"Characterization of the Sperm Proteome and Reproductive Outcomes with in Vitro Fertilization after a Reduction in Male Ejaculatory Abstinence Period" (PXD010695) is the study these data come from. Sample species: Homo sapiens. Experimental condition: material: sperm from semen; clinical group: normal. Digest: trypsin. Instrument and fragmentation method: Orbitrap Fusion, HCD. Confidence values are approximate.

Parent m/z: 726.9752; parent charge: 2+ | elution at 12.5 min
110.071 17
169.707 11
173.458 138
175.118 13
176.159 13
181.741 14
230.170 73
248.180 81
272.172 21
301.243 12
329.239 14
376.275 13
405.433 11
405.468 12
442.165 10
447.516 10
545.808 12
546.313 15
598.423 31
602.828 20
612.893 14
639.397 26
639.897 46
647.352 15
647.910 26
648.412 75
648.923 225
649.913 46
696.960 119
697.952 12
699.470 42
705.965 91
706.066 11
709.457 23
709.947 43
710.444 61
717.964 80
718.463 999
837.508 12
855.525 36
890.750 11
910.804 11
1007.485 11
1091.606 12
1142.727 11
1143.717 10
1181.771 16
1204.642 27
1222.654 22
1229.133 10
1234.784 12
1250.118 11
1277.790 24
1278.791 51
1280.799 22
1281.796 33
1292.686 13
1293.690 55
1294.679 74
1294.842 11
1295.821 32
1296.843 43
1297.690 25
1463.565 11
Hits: {"(+229.16)-VIREPK(+229.16)PR": "85%"}
Mods: a TMT 6/10/11-plex tag on the N-terminus and a TMT 6/10/11-plex tag on K6 | Formula: C60[13C]8H119N17[15N]2O15 | Calculated monoisotopic mass: 1451.9342 Da | Matched intensity: 45% | Protein match: Fatty acid synthase (FASN, P49327) | Organism: Homo sapiens | Stretches of unproven order: I2-R3, E4-K6
Explained peaks:
110.071 17 unknown
169.707 11 unknown
173.458 138 unknown
175.118 13 y1
176.159 13 unknown
181.741 14 unknown
230.170 73 intact tag
248.180 81 unknown
272.172 21 y2
301.243 12 a1
329.239 14 b1
376.275 13 unknown
405.433 11 unknown
405.468 12 unknown
442.165 10 unknown
447.516 10 unknown
545.808 12 unknown
546.313 15 unknown
598.423 31 b3
602.828 20 unknown
612.893 14 unknown
639.397 26 unknown
639.897 46 unknown
647.352 15 unknown
647.910 26 unknown
648.412 75 unknown
648.923 225 unknown
649.913 46 unknown
696.960 119 unknown
697.952 12 unknown
699.470 42 unknown
705.965 91 unknown
706.066 11 unknown
709.457 23 b4-18
709.947 43 unknown
710.444 61 b4-17
717.964 80 parent-18^2
718.463 999 parent-17^2
837.508 12 y5-18
855.525 36 y5
890.750 11 unknown
910.804 11 unknown
1007.485 11 unknown
1091.606 12 unknown
1142.727 11 unknown
1143.717 10 unknown
1181.771 16 b6
1204.642 27 unknown
1222.654 22 unknown
1229.133 10 unknown
1234.784 12 unknown
1250.118 11 unknown
1277.790 24 unknown
1278.791 51 unknown
1280.799 22 unknown
1281.796 33 unknown
1292.686 13 unknown
1293.690 55 unknown
1294.679 74 unknown
1294.842 11 unknown
1295.821 32 unknown
1296.843 43 unknown
1297.690 25 unknown
1463.565 11 unknown